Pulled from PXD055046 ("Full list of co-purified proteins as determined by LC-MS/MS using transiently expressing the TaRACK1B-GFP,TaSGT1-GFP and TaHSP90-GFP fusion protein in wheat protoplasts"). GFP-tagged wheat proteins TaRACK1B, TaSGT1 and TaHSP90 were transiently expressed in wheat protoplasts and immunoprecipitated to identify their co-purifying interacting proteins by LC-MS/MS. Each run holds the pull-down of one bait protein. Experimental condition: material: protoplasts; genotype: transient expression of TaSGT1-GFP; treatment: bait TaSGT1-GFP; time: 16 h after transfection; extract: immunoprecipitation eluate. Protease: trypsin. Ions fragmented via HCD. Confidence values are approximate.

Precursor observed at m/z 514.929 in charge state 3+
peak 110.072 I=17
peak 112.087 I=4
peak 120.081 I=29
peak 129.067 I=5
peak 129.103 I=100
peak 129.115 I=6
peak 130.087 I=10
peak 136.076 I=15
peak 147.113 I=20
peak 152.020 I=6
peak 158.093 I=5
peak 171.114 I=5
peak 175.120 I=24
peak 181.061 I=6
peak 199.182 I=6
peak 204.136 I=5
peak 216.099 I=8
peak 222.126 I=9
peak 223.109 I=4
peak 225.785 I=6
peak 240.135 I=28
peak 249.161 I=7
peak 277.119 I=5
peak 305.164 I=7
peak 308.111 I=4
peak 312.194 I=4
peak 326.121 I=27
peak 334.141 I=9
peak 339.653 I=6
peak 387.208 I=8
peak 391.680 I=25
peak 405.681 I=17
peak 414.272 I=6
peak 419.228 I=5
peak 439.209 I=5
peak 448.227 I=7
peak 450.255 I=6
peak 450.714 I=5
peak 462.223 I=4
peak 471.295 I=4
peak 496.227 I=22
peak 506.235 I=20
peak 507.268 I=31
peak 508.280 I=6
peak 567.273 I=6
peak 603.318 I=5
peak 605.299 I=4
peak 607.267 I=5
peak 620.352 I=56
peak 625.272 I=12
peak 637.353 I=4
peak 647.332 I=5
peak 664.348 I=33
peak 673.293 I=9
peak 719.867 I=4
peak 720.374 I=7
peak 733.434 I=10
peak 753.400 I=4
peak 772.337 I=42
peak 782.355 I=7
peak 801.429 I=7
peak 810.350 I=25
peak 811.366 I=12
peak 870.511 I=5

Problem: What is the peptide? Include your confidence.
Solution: SQGERDHILGQFR (confidence 99%)

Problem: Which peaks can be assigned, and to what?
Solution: 110.072 -> immonium H, 112.087 -> immonium R-17, 120.081 -> immonium F, 129.115 -> immonium R, 158.093 -> y1-17, 175.120 -> y1, 216.099 -> b2, 305.164 -> y2-17, 405.681 -> b7^2, 450.255 -> y3, 462.223 -> b8^2, 507.268 -> y4, 603.318 -> y5-17, 620.352 -> y5, 664.348 -> y11^2, 673.293 -> b6, 719.867 -> y12-17^2, 720.374 -> y12-17^2 13C, 733.434 -> y6, 782.355 -> a7, 810.350 -> b7, 870.511 -> y7

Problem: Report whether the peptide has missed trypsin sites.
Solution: The count is 1, after R5.

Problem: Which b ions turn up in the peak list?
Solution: b2, b6, b7 and b8.